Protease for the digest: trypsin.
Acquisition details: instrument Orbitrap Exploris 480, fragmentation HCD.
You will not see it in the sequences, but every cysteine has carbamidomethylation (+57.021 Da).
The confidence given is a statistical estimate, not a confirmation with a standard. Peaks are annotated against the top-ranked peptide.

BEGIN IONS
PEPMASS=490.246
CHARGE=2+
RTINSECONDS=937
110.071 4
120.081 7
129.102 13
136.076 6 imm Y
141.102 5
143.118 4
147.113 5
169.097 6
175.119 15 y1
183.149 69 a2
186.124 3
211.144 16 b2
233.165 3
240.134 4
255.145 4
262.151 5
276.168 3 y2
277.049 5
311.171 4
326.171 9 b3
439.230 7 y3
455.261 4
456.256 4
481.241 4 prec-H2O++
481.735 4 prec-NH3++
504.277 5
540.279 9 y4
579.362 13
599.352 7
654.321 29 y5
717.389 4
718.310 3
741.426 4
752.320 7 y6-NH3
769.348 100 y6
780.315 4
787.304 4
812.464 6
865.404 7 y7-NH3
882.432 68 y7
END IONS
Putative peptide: PLDNTYTR (99%)
Modified residues: none | Formula: C42H66N12O15 | Monoisotopic mass: 978.4771 Da | Matched intensity: 73% | Backbone bonds with an ion: 7 of 7 | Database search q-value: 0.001 | Neutral mass: 978.477 Da | Termini: one end was not made by the enzyme